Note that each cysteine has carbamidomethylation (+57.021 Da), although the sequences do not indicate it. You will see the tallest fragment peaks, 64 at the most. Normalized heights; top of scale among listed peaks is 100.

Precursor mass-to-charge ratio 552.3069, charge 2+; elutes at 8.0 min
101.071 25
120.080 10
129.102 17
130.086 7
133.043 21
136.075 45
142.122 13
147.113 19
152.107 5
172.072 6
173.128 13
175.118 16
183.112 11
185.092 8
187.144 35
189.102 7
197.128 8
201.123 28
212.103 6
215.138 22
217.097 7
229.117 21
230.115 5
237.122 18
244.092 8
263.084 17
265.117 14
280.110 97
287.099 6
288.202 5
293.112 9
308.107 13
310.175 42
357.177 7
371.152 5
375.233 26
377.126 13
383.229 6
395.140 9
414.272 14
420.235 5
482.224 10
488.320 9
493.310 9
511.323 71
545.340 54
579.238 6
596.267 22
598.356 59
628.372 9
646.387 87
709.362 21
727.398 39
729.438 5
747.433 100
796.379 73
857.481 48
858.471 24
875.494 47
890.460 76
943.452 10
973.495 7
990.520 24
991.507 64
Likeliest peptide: LDQTTGLSIR 99%
Modified residues: none; Chemical formula: C46H82N14O17; Precursor mass error: +0.9 ppm; Explained intensity: 35%; Cleavages seen: 9 of 9; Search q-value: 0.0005; Neutral mass: 1102.599 Da; Order not fixed by the main ion series: none
Peak labels: {"101.071": "Q immonium", "175.118": "y1", "201.123": "a2", "229.117": "b2", "288.202": "y2", "357.177": "b3", "375.233": "y3", "488.320": "y4", "545.340": "y5", "628.372": "y6-H2O", "646.387": "y6", "747.433": "y7", "857.481": "y8-H2O", "858.471": "y8-NH3", "875.494": "y8", "973.495": "y9-NH3", "990.520": "y9"}

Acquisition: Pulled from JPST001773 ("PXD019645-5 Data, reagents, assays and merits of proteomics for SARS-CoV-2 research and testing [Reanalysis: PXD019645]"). Enzymatic digestion was performed using trypsin. Which instrument? Orbitrap Fusion Lumos.